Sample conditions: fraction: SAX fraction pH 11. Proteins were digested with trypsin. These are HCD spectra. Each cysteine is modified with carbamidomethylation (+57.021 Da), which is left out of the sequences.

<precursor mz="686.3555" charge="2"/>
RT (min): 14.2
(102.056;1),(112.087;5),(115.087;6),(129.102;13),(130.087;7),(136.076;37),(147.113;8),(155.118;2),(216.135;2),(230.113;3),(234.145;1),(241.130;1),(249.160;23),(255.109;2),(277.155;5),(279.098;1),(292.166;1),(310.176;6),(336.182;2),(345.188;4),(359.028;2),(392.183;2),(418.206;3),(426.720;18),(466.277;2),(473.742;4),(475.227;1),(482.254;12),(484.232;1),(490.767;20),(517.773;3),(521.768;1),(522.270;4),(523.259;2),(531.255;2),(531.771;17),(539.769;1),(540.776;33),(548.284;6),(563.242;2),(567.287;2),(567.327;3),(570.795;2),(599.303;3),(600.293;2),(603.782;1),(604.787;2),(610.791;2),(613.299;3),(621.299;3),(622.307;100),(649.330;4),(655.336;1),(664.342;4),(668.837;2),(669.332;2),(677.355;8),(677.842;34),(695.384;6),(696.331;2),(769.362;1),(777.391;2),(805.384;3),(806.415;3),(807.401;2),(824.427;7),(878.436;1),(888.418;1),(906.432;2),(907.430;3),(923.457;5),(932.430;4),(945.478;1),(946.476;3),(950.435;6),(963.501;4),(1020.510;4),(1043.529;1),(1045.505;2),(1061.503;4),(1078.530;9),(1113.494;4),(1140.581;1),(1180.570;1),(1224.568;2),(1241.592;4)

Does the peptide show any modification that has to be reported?
No, there is none to report.

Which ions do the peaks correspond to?
147.113  y1 +K
310.176  y2 +Y
466.277  y3 +R
567.327  y4 +T
695.384  y5 +Q
824.427  y6 +E
490.767  y7^2+ +R
277.155  b2 +IY
392.183  b3 +D
548.284  b4 +R
805.384  b6 +EQ
906.432  b7 +T
531.771  b8^2+ +R
613.299  b9^2+ +Y
129.102  y1-H2O
130.087  y1-NH3
292.166  y2-H2O
806.415  y6-H2O
807.401  y6-NH3
963.501  y7-NH3
482.254  y7-NH3^2+
1078.530  y8-NH3
539.769  y8-NH3^2+
1241.592  y9-NH3
621.299  y9-NH3^2+
531.255  b4-NH3
888.418  b7-H2O
1045.505  b8-NH3
523.259  b8-NH3^2+
604.787  b9-NH3^2+
249.160  a2
777.391  a6
878.436  a7
677.355  precursor-H2O^2+
677.842  precursor-NH3^2+
230.113  internal QT
279.098  internal YD
102.056  immonium E
112.087  immonium R-NH3
136.076  immonium Y

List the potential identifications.
IYDREQTRYK [0.99]

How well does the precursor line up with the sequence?
The computed m/z is 686.3544; the error is therefore +1.6 ppm.

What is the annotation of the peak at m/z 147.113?
m/z 147.113 corresponds to y1, i.e. the last residue (K), charge 1+.

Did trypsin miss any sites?
After R4 and R8; 2 in total.